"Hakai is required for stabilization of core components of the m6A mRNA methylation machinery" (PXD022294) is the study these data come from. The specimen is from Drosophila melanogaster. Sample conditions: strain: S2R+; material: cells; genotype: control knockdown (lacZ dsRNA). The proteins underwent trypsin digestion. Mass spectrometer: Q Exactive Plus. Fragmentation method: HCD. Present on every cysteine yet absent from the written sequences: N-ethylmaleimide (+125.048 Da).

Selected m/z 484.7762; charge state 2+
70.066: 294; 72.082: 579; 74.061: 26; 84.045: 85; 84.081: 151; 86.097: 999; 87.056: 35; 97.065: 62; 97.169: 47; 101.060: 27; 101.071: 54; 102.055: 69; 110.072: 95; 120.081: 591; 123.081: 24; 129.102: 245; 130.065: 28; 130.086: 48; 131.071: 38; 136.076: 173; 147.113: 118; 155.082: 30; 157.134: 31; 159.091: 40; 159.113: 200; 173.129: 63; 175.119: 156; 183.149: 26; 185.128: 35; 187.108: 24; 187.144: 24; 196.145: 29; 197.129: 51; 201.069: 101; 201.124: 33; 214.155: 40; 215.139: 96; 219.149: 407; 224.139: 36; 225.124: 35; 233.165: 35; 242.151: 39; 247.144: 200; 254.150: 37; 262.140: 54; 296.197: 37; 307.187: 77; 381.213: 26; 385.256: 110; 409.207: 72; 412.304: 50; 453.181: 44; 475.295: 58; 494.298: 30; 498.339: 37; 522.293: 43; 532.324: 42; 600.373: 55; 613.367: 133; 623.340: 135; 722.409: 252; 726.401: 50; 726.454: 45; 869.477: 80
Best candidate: VFVTLFDK [99%]
Modifications: none
Formula: C48H73N9O12
Backbone bonds with an ion: 7 of 7
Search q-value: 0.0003
Protein match: Nipped-B protein (Nipped-B, Q7PLI2)
Protein positions: 685-692
Species: Drosophila melanogaster
Neutral mass: 967.538 Da
Order not shown by the fragments: none
Fragment annotation: {"immonium V": 72.082, "immonium T": 74.061, "immonium K-NH3": 84.081, "immonium L/I": 86.097, "immonium F": 120.081, "y(1)-H2O+": 129.102, "y(1)-NH3+": 130.086, "y(1)+": 147.113, "int(VT-CO)": 173.129, "int(TL-CO)": 187.144, "int(TL-H2O)": 197.129, "int(VT)": 201.124, "int(TL)": 215.139, "a(2)+": 219.149, "b(2)+": 247.144, "y(2)+": 262.140, "y(3)+": 409.207, "y(4)+": 522.293, "y(5)+": 623.340, "y(6)+": 722.409, "y(7)+": 869.477}